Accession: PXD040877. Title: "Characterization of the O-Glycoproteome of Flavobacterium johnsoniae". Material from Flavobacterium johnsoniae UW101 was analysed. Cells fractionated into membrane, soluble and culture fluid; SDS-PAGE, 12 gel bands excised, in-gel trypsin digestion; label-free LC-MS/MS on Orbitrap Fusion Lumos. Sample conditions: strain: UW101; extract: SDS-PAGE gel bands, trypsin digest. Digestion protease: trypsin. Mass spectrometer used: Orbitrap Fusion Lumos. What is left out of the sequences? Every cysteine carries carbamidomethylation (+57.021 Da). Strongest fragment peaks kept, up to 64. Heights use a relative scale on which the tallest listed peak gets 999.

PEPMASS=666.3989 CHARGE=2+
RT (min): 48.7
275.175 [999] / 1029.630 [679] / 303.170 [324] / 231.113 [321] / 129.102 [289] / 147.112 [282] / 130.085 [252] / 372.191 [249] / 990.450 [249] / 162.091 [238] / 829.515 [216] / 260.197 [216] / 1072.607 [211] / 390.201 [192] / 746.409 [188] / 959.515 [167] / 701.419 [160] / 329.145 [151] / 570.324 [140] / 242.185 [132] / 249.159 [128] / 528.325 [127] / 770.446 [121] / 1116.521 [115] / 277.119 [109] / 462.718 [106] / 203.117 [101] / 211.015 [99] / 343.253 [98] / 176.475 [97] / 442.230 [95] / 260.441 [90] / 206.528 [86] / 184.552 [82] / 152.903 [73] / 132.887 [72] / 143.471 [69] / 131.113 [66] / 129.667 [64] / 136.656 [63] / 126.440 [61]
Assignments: a2 = 275.18; y10 = 1029.63; b2 = 303.17; y1-H2O = 129.10; y1 = 147.11; y1-NH3 = 130.09; b3-H2O = 372.19; y8 = 829.52; y2 = 260.20; b10 = 1072.61; b3 = 390.20; b6 = 746.41; b9 = 959.52; y7 = 701.42; internal DAAA = 329.15; y2-H2O = 242.19
Plausible peptides: {"[+26.0157]-LYSLKDAAALLK": 0.80}
Observed mass: 1330.783 Da